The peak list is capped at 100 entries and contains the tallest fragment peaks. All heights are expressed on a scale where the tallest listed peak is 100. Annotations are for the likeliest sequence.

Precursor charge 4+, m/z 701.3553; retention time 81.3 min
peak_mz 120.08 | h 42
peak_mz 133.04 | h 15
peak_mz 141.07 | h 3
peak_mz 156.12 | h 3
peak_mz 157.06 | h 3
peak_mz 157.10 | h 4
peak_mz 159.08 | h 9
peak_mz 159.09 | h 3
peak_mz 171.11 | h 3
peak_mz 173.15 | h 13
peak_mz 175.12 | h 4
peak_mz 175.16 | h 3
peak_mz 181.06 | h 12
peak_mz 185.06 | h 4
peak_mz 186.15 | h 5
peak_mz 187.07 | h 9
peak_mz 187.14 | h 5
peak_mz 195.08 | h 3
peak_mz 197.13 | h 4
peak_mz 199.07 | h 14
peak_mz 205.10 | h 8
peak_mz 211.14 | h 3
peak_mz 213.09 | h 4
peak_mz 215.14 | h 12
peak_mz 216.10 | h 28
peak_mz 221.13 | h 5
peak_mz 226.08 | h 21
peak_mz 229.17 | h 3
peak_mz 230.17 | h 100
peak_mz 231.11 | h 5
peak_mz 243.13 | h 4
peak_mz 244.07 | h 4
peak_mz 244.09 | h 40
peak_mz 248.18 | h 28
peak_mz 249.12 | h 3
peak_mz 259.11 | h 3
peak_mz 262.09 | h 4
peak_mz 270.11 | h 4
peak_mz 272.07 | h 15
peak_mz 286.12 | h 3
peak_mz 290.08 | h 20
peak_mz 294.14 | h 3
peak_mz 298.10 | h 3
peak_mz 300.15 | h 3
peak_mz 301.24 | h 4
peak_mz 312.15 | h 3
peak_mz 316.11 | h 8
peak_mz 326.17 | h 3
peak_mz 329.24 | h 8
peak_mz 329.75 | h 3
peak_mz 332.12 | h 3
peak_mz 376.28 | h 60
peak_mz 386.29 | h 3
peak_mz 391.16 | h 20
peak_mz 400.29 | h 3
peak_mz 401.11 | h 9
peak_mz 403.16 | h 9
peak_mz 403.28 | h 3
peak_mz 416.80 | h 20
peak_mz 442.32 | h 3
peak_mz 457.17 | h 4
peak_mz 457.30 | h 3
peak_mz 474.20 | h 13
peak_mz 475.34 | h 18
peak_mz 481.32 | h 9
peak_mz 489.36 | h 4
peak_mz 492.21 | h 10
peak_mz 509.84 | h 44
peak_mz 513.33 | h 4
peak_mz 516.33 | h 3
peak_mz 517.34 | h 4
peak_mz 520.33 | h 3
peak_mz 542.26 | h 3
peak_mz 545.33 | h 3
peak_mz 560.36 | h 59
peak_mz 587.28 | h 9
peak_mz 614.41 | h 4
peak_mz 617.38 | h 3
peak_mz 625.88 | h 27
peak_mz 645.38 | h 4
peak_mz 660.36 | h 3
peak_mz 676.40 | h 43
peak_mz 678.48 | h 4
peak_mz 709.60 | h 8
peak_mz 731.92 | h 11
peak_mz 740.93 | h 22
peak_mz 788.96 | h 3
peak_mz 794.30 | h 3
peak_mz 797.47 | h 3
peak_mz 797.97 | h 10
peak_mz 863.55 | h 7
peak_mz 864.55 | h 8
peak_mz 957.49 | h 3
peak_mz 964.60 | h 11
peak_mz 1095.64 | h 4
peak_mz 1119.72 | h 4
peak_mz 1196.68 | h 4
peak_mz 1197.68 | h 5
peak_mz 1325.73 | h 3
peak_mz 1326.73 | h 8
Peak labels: {"y1": 376.28, "y2": 475.34, "y3++": 416.80, "y4++": 481.32, "y5++": 509.84, "y6": 1119.72, "y6++": 560.36, "y7++": 625.88, "y8++": 676.40, "y9++": 740.93, "y10++": 797.47, "b2": 244.09, "b3": 391.16, "b4": 492.21, "y9-H2O++": 731.92, "b2-H2O": 226.08, "b4-H2O": 474.20, "b5-H2O": 587.28, "a2": 216.10, "int. TG-H2O": 141.07, "int. TG": 159.08, "int. LG": 171.11, "int. GE": 187.07, "int. TL-CO": 187.14, "int. TL-H2O": 197.13, "int. TL": 215.14, "int. FT-CO": 221.13, "int. FT-H2O": 231.11, "int. EL": 243.13, "int. FT": 249.12, "int. EC(+57.02)-CO": 262.09, "int. EC(+57.02)-H2O": 272.07, "int. EC(+57.02)": 290.08, "int. GEE-H2O": 298.10, "int. LGE": 300.15, "int. GEE": 316.11, "int. C(+57.02)EL": 403.16, "int. TGEK(+229.16)": 645.38, "F immonium": 120.08, "C(cam) immonium": 133.04, "whole tag": 230.17}
Proposed sequence: NEFTLGEEC(+57.02)ELETMTGEK(+229.16)VK(+229.16), 0.99
Modified residues: carbamidomethylation on C9, a TMT 6/10/11-plex tag on K18 and a TMT 6/10/11-plex tag on K20
Molecular formula: C114[13C]8H198N26[15N]2O42S2
Calculated mass: 2801.3869 Da
Precursor error: +1.9 ppm
Bonds covered: 13 of 19
Taxon: Mus musculus
Precursor neutral mass: 2801.392 Da
Order not fixed by the main ion series: N1-E2, L5-E10

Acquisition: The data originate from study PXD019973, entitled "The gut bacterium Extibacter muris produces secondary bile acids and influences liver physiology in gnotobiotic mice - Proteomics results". Sample origin: Mus musculus. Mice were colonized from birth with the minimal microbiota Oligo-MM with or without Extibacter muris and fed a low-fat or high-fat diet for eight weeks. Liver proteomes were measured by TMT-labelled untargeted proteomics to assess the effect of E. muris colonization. Sample details: material: liver. Enzyme used for proteolysis: trypsin. Acquisition instrument: Q Exactive HF.